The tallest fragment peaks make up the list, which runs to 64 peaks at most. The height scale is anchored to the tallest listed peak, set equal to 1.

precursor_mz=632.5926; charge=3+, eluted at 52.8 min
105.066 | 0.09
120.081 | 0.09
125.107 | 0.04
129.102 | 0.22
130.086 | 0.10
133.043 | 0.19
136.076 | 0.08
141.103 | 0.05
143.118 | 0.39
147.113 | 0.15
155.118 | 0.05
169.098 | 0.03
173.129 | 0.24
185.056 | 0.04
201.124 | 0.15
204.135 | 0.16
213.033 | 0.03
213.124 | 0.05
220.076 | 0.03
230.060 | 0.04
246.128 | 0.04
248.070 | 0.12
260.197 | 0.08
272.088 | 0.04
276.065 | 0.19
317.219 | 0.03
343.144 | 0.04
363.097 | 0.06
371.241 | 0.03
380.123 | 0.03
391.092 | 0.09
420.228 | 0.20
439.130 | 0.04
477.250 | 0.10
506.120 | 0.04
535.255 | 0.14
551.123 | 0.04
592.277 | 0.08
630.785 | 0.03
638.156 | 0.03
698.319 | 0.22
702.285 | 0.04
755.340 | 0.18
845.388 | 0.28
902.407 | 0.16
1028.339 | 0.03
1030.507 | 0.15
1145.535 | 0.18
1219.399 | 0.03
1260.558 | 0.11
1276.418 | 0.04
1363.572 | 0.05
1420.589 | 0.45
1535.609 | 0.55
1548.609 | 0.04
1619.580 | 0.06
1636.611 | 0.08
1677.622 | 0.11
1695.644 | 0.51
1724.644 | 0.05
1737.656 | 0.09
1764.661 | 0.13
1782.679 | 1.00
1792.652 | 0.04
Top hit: LSC[+57.0215]DC[+57.0215]DDK[+57.0215]FYDC[+57.0215]LK
Confidence in the match: 0.55
Not ruled out: LSC[+57.0215]DC[+57.0215]DDKFYD[+57.0215]C[+57.0215]LK [0.15]
Interpreted peaks, assuming the first: 147.113: y1 | 260.197: y2 | 420.228: y3 | 535.255: y4 | 698.319: y5 | 845.388: y6 | 1030.507: y7 | 1145.535: y8 | 1260.558: y9 | 630.785: y9^2 | 1420.589: y10 | 1535.609: y11 | 1695.644: y12 | 1782.679: y13 | 201.124: b2 | 129.102: y1-H2O | 130.086: y1-NH3 | 702.285: y10-NH3^2 | 1677.622: y12-H2O | 1764.661: y13-H2O | 343.144: b3-H2O | 173.129: a2 | 220.076: int(SC[+57.0215]-CO) | 230.060: int(SC[+57.0215]-H2O) | 248.070: int(SC[+57.0215]) | 276.065: int(C[+57.0215]D) | 363.097: int(SC[+57.0215]D) | 391.092: int(DC[+57.0215]D) | 439.130: int(YDC[+57.0215]) | 506.120: int(DC[+57.0215]DD) | 551.123: int(C[+57.0215]DC[+57.0215]D) | 120.081: immonium F | 133.043: immonium C(cam) | 136.076: immonium Y

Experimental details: Sample species: Apis mellifera. Crude venom squeezed from glands and reservoirs into water; reduced, alkylated, trypsin-digested, desalted on C18; nano-LC on Acclaim PepMap C18 (123 min gradient) with Q Exactive HF-X, label-free data-dependent acquisition. Sample conditions: material: crude venom. Enzyme used for proteolysis: trypsin. Run on Q Exactive HF-X.